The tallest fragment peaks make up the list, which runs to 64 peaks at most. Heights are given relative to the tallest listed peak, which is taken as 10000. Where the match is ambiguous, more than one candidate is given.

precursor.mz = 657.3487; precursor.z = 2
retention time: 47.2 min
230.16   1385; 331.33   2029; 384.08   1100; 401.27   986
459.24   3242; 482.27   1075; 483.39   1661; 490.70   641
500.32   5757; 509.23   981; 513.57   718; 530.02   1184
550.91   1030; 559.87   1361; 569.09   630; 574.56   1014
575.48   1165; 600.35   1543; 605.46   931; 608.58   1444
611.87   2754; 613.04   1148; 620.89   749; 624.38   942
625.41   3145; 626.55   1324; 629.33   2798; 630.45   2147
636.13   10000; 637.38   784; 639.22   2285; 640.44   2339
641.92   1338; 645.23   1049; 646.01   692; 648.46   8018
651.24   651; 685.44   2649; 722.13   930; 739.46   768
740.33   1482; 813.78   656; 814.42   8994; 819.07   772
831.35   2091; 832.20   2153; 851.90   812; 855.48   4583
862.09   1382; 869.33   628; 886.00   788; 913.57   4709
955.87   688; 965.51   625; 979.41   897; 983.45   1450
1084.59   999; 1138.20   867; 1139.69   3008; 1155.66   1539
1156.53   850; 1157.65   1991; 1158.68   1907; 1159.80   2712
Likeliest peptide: [TMT6plex]-TQPEEVPER
Posterior probability: 0.99
Formula: C53[13C]4H93N14[15N]O20
Error: +0.2 ppm
Explained intensity: 41%
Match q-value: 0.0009
Protein's organism: Paratrimastix pyriformis
Peak annotations: b5 (814.42), precursor-H2O++ (648.46), y4 (500.32), b6 (913.57), y7 (855.48), b2 (459.24), b8 (1139.69), y5 (629.33), b4 (685.44), b1 (331.33), y8-H2O++ or y4-NH3 (483.39), y8 (983.45), y3 (401.27), y8-H2O (965.51)

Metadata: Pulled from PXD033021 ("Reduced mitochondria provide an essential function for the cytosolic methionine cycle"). The sample comes from Paratrimastix pyriformis. Experimental condition: material: cells; tmt channels: differential centrifugation subcellular fractions (LOPIT). Digestion protease: trypsin. Measured on Orbitrap Fusion (CID). Fragment m/z values are accurate only to about 0.5.